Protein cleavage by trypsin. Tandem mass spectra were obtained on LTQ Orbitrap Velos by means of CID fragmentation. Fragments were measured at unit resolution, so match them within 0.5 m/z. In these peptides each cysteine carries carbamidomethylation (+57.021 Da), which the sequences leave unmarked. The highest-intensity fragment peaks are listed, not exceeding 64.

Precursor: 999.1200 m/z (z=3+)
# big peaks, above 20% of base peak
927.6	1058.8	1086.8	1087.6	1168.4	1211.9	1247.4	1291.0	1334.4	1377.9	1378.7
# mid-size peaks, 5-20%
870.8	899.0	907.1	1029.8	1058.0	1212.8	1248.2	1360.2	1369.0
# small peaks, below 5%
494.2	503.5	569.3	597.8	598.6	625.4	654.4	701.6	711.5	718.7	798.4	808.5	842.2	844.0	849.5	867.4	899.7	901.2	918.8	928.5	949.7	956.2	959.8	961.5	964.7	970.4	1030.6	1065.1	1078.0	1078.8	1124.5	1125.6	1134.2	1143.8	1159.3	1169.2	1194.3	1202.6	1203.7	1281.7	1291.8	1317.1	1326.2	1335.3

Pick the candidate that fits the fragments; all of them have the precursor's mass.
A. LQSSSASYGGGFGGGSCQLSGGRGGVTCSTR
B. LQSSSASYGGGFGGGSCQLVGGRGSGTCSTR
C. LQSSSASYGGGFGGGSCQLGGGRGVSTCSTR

Choice C, LQSSSASYGGGFGGGSCQLGGGRGVSTCSTR.

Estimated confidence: firm, 99%
What each peak is:
y8: 867.4
y11²⁺: 569.3
y12²⁺: 597.8
y13²⁺: 654.4
y15²⁺: 798.4
y16²⁺: 842.2
y18²⁺: 899.0
y19²⁺: 927.6
y21²⁺: 1029.8
y22²⁺: 1058.0
y23²⁺: 1086.8
y24²⁺: 1168.4
y25²⁺: 1211.9
y26²⁺: 1247.4
y27²⁺: 1291.0
y28²⁺: 1334.4
y29²⁺: 1377.9
b28²⁺: 1317.1
b12-H2O: 1124.5
y29-H2O²⁺ or y29-NH3²⁺: 1369.0
b12-H2O+i: 1125.6